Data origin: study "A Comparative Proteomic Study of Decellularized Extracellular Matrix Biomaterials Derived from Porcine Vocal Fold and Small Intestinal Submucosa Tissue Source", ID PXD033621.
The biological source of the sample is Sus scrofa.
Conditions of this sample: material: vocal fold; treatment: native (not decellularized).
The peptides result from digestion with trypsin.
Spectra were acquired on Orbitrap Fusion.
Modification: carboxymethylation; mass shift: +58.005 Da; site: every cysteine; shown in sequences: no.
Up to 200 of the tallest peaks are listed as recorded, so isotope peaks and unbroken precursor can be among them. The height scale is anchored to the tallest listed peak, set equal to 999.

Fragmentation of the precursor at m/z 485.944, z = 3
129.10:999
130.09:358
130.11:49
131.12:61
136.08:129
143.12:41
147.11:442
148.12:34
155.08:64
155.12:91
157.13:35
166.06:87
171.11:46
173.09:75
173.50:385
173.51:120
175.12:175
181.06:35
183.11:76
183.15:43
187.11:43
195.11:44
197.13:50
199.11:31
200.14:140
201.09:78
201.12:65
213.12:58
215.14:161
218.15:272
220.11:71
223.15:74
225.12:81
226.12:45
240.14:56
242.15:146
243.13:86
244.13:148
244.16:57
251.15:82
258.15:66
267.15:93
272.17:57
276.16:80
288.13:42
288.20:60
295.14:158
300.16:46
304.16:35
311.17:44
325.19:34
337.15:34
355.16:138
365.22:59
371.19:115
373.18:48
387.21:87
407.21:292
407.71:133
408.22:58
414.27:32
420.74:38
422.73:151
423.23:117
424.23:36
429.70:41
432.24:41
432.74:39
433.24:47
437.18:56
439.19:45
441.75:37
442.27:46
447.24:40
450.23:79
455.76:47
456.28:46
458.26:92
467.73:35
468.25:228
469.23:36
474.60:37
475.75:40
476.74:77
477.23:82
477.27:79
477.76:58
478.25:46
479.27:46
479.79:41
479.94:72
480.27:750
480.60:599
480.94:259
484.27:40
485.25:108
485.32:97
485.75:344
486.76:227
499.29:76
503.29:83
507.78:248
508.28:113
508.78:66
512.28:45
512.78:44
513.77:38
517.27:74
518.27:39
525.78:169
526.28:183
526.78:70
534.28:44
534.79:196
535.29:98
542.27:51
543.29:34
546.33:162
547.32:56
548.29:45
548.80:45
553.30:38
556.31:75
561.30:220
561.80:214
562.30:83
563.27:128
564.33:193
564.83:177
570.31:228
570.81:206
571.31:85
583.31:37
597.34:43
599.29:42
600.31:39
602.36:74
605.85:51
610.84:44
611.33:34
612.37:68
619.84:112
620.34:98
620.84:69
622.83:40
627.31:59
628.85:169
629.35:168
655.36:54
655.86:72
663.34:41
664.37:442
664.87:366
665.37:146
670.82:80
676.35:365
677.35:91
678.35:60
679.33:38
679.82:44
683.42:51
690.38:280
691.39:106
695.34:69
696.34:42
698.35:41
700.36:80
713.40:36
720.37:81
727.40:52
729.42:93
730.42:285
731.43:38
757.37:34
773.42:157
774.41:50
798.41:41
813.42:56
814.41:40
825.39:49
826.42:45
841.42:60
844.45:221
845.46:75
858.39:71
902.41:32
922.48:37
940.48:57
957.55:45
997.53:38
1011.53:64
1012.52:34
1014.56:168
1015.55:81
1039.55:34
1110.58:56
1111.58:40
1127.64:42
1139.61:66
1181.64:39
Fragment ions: 147.11 -> y1 +K; 276.16 -> y2 +E; 844.45 -> y7; 422.73 -> y7++; 479.27 -> y8++ +L; 1014.56 -> y9 +G; 507.78 -> y9++; 1127.64 -> y10 +L; 564.33 -> y10++; 171.11 -> b2 +IG; 258.15 -> b3 +S; 442.27 -> b5 +AL; 499.29 -> b6 +G; 612.37 -> b7 +L; 655.36 -> b13++; 129.10 -> y1-H2O; 130.09 -> y1-NH3; 997.53 -> y9-NH3; 240.14 -> b3-H2O; 311.17 -> b4-H2O; 143.12 -> a2; 414.27 -> a5; 479.94 -> precursor-H2O+++; 480.27 -> precursor-NH3+++; 242.15 -> int. ALG; 698.35 -> int. PRESVE; 130.11 -> y1-H2O M+1; 148.12 -> y1 M+1; 423.23 -> y7++ M+1; 480.60 -> precursor-NH3+++ M+1; 480.94 -> precursor-NH3+++ M+2; 508.28 -> y9++ M+1; 508.78 -> y9++ M+2; 564.83 -> y10++ M+1; 655.86 -> b13++ M+1; 845.46 -> y7 M+1
Hits:
  IGSALGLPRESVEK	99%
Formula: C63H110N18O21
Calculated mass: 1454.8093 Da
Backbone bonds with an ion: 8 of 13
Observed mass: 1454.810 Da